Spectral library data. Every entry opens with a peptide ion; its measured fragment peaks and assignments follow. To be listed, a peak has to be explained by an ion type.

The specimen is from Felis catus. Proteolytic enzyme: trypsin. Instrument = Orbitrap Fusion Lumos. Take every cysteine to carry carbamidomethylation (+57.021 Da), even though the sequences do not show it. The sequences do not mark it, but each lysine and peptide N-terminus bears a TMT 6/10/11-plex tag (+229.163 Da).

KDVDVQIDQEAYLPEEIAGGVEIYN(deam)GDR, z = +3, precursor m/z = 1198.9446
m/z: 175.1184 abundance: 0.14 id: y1
m/z: 199.1072 abundance: 0.08 id: internal PE-CO
m/z: 227.1020 abundance: 0.16 id: internal PE
m/z: 230.1694 abundance: 0.06 id: intact tag
m/z: 347.1670 abundance: 0.56 id: y3
m/z: 356.1432 abundance: 0.12 id: internal PEE
m/z: 458.7785 abundance: 0.30 id: b4++
m/z: 462.1943 abundance: 0.17 id: y4
m/z: 469.2288 abundance: 0.09 id: internal LPEE
m/z: 508.3117 abundance: 0.12 id: b5++
m/z: 572.3414 abundance: 0.49 id: b6++
m/z: 625.2580 abundance: 0.07 id: y5
m/z: 628.8837 abundance: 0.32 id: b7++
m/z: 686.3967 abundance: 1.00 id: b8++
m/z: 702.4541 abundance: 0.13 id: b2
m/z: 738.3447 abundance: 0.11 id: y6
m/z: 750.4270 abundance: 0.39 id: b9++
m/z: 806.4346 abundance: 0.11 id: b10-NH3++
m/z: 814.9466 abundance: 0.96 id: b10++
m/z: 841.9572 abundance: 0.12 id: b11-NH3++
m/z: 850.4652 abundance: 0.98 id: b11++
m/z: 916.5494 abundance: 0.17 id: b4
m/z: 931.9982 abundance: 0.26 id: b12++
m/z: 1015.6182 abundance: 0.09 id: b5
m/z: 1023.4728 abundance: 0.07 id: y9
m/z: 1080.4940 abundance: 0.17 id: y10
m/z: 1143.6711 abundance: 0.21 id: b6
m/z: 1151.5276 abundance: 0.17 id: y11
m/z: 1256.7593 abundance: 0.09 id: b7
m/z: 1371.7820 abundance: 0.12 id: b8
m/z: 1619.7529 abundance: 0.25 id: y15
Confidence in the match: 0.99

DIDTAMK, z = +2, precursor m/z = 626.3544
m/z: 230.1687 abundance: 0.99 id: intact tag
m/z: 345.1956 abundance: 0.78 id: b1
m/z: 376.2738 abundance: 0.64 id: y1
m/z: 430.2845 abundance: 0.13 id: a2
m/z: 458.2783 abundance: 0.14 id: b2
m/z: 507.3131 abundance: 0.30 id: y2
m/z: 573.3053 abundance: 1.00 id: b3
m/z: 578.3491 abundance: 0.32 id: y3
m/z: 617.3456 abundance: 0.34 id: parent-H2O++
m/z: 674.3548 abundance: 0.19 id: b4
m/z: 679.3983 abundance: 0.73 id: y4
m/z: 717.3951 abundance: 0.09 id: a5
m/z: 745.3905 abundance: 0.41 id: b5
m/z: 794.4240 abundance: 0.32 id: y5
m/z: 876.4314 abundance: 0.21 id: b6
m/z: 907.5092 abundance: 0.49 id: y6
Confidence in the match: 0.99

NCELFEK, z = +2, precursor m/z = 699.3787
m/z: 230.1696 abundance: 1.00 id: intact tag
m/z: 316.2175 abundance: 0.05 id: a1
m/z: 344.2128 abundance: 0.22 id: b1
m/z: 376.2751 abundance: 0.48 id: y1
m/z: 476.2468 abundance: 0.11 id: a2
m/z: 504.2444 abundance: 0.09 id: b2
m/z: 505.3172 abundance: 0.20 id: y2
m/z: 605.2910 abundance: 0.17 id: a3
m/z: 633.2856 abundance: 0.51 id: b3
m/z: 652.3850 abundance: 0.30 id: y3
m/z: 690.3787 abundance: 0.07 id: parent-H2O++
m/z: 690.8646 abundance: 0.43 id: parent-NH3++
m/z: 718.3745 abundance: 0.10 id: a4
m/z: 746.3694 abundance: 0.36 id: b4
m/z: 765.4703 abundance: 0.24 id: y4
m/z: 893.4374 abundance: 0.36 id: b5
m/z: 894.5165 abundance: 0.08 id: y5
m/z: 994.4787 abundance: 0.06 id: a6
m/z: 1022.4802 abundance: 0.26 id: b6
m/z: 1054.5410 abundance: 0.22 id: y6
Confidence in the match: 0.99

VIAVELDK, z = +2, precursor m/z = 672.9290
m/z: 102.0546 abundance: 0.08 id: imm(E)
m/z: 230.1695 abundance: 0.76 id: intact tag
m/z: 301.2432 abundance: 0.28 id: a1
m/z: 329.2379 abundance: 0.51 id: b1
m/z: 376.2750 abundance: 1.00 id: y1
m/z: 414.3270 abundance: 0.05 id: a2
m/z: 442.3217 abundance: 0.34 id: b2
m/z: 491.3023 abundance: 0.14 id: y2
m/z: 513.3585 abundance: 0.32 id: b3
m/z: 604.3856 abundance: 0.20 id: y3
m/z: 612.4272 abundance: 0.19 id: b4
m/z: 663.9197 abundance: 0.04 id: parent-H2O++
m/z: 713.4805 abundance: 0.04 id: a5
m/z: 733.4273 abundance: 0.29 id: y4
m/z: 741.4692 abundance: 0.21 id: b5
m/z: 832.4964 abundance: 0.21 id: y5
m/z: 854.5532 abundance: 0.05 id: b6
m/z: 885.5233 abundance: 0.12 id: y6-H2O
m/z: 903.5322 abundance: 0.38 id: y6
m/z: 969.5780 abundance: 0.25 id: b7
m/z: 1016.6161 abundance: 0.32 id: y7
Confidence in the match: 0.99

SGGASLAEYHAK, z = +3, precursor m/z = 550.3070
m/z: 102.0546 abundance: 0.05 id: imm(E)
m/z: 110.0708 abundance: 0.34 id: imm(H)
m/z: 136.0752 abundance: 0.26 id: imm(Y)
m/z: 181.1079 abundance: 0.02 id: internal HA-CO
m/z: 201.0863 abundance: 0.04 id: internal AE
m/z: 209.1025 abundance: 0.04 id: internal HA
m/z: 230.1696 abundance: 0.14 id: intact tag
m/z: 273.1339 abundance: 0.04 id: internal YH-CO
m/z: 292.6889 abundance: 0.50 id: y3++
m/z: 301.1288 abundance: 0.09 id: internal YH
m/z: 317.2017 abundance: 0.03 id: b1
m/z: 374.2205 abundance: 0.16 id: b2
m/z: 376.2750 abundance: 0.39 id: y1
m/z: 429.7362 abundance: 0.04 id: y5-H2O++
m/z: 431.2444 abundance: 0.02 id: b3
m/z: 438.7415 abundance: 0.02 id: y5++
m/z: 447.3120 abundance: 1.00 id: y2
m/z: 474.2597 abundance: 0.04 id: y6++
m/z: 502.2814 abundance: 0.10 id: b4
m/z: 544.3027 abundance: 0.07 id: parent-H2O+++
m/z: 561.3177 abundance: 0.03 id: a5
m/z: 571.3028 abundance: 0.13 id: b5-H2O
m/z: 574.3177 abundance: 0.02 id: y8++
m/z: 584.3705 abundance: 0.49 id: y3
m/z: 589.3131 abundance: 0.41 id: b5
m/z: 601.8027 abundance: 0.06 id: b10++
m/z: 637.3207 abundance: 0.03 id: b11++
m/z: 666.8570 abundance: 0.02 id: y11++
m/z: 674.4026 abundance: 0.07 id: a6
m/z: 684.3873 abundance: 0.04 id: b6-H2O
m/z: 702.3967 abundance: 0.38 id: b6
m/z: 745.4359 abundance: 0.02 id: a7
m/z: 747.4327 abundance: 0.14 id: y4
m/z: 773.4337 abundance: 0.38 id: b7
m/z: 858.4689 abundance: 0.03 id: y5-H2O
m/z: 874.4806 abundance: 0.10 id: a8
m/z: 876.4757 abundance: 0.11 id: y5
m/z: 902.4758 abundance: 0.81 id: b8
m/z: 947.5117 abundance: 0.10 id: y6
m/z: 1037.5441 abundance: 0.08 id: a9
m/z: 1047.5281 abundance: 0.02 id: b9-H2O
m/z: 1065.5382 abundance: 0.34 id: b9
Confidence in the match: 0.99